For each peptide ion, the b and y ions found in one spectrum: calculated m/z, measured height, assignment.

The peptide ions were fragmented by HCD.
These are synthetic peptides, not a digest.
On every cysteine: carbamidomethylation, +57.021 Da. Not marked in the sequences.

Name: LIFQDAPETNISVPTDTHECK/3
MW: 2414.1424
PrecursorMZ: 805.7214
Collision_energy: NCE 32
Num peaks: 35
147.113 16 y(1)
227.175 244 b(2)
307.143 76 y(2)
374.244 31 b(3)
395.163 6 y(6) 2+
436.186 35 y(3)
445.687 7 y(7) 2+
494.214 253 y(8) 2+
502.302 15 b(4)
543.748 24 y(9) 2+
573.245 92 y(4)
617.329 30 b(5)
674.293 157 y(5)
688.366 94 b(6)
751.351 8 y(13) 2+
785.419 5 b(7)
789.320 76 y(6)
864.399 58 y(15) 2+
890.367 80 y(7)
899.917 19 y(16) 2+
914.462 29 b(8)
957.431 9 y(17) 2+
987.420 999 y(8)
1015.509 20 b(9)
1021.460 5 y(18) 2+
1086.488 125 y(9)
1094.994 5 y(19) 2+
1129.552 40 b(10)
1173.521 235 y(10)
1242.636 5 b(11)
1286.604 38 y(11)
1400.647 20 y(12)
1501.695 18 y(13)
1630.738 4 y(14)
1727.791 23 y(15)

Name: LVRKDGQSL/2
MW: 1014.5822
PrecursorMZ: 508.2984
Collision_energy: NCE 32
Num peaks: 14
132.102 170 y(1)
213.160 131 b(2)
219.134 638 y(2)
369.261 144 b(3)
399.235 183 b(7) 2+
442.751 504 b(8) 2+
451.756 999 y(8) 2+
497.356 107 b(4)
612.383 273 b(5)
669.404 144 b(6)
797.463 651 b(7)
803.437 171 y(7)
884.495 99 b(8)
902.505 186 y(8)

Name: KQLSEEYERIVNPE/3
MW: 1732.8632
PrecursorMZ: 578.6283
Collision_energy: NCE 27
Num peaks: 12
148.060 71 y(1)
245.113 658 y(2)
257.161 17 b(2)
359.156 38 y(3)
370.245 16 b(3)
582.288 63 b(9) 2+
586.320 19 b(5)
638.830 138 b(10) 2+
688.364 267 b(11) 2+
715.362 37 b(6)
745.386 999 b(12) 2+
793.912 7 b(13) 2+

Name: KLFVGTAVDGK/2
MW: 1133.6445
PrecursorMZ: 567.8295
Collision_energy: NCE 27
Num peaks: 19
147.113 108 y(1)
204.134 441 y(2)
242.186 175 b(2)
319.161 311 y(3)
389.255 122 b(3)
418.230 58 y(4)
447.240 11 y(9) 2+
488.323 156 b(4)
489.267 51 y(5)
590.314 70 y(6)
646.392 29 b(6)
647.336 519 y(7)
717.429 66 b(7)
746.404 398 y(8)
816.498 148 b(8)
893.473 999 y(9)
931.525 373 b(9)
988.546 80 b(10)
1006.557 526 y(10)

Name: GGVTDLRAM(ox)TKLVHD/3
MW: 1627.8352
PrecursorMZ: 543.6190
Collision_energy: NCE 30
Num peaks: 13
115.050 18 b(2)
134.045 42 y(1)
214.119 92 b(3)
271.104 166 y(2)
315.166 58 b(4)
370.172 35 y(3)
483.256 15 y(4)
543.790 240 y(9) 2+
600.332 259 y(10) 2+
657.845 295 y(11) 2+
699.378 50 b(7)
708.369 999 y(12) 2+
757.903 57 y(13) 2+

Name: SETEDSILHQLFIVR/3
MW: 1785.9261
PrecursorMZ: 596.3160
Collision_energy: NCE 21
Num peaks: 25
175.119 6 y(1)
217.082 329 b(2)
274.187 6 y(2)
318.130 44 b(3)
387.271 10 y(3)
447.172 11 b(4)
456.774 23 y(7) 2+
506.733 3 b(9) 2+
513.316 31 y(8) 2+
534.340 33 y(4)
562.199 7 b(5)
569.858 19 y(9) 2+
570.762 6 b(10) 2+
613.374 54 y(10) 2+
627.304 7 b(11) 2+
647.424 11 y(5)
649.231 3 b(6)
670.888 132 y(11) 2+
735.409 174 y(12) 2+
775.482 13 y(6)
785.933 999 y(13) 2+
806.914 2 b(14) 2+
850.454 12 y(14) 2+
912.541 13 y(7)
1025.625 5 y(8)

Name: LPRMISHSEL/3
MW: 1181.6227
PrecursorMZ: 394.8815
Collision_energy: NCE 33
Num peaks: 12
132.102 999 y(1)
261.145 50 y(2)
418.234 120 b(7) 2+
461.750 137 b(8) 2+
485.235 81 y(4)
498.286 395 b(4)
526.271 534 b(9) 2+
535.277 637 y(9) 2+
572.267 102 y(5)
611.370 110 b(5)
698.402 339 b(6)
835.461 56 b(7)

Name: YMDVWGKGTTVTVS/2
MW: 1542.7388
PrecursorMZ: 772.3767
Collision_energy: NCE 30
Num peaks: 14
205.118 403 y(2)
295.111 310 b(2)
306.166 122 y(3)
410.138 999 b(3)
509.206 250 b(4)
670.321 102 b(12) 2+
695.286 168 b(5)
849.468 250 y(9)
880.402 85 b(7)
1035.547 207 y(10)
1139.519 149 b(10)
1238.587 130 b(11)
1249.642 121 y(12)
1339.635 129 b(12)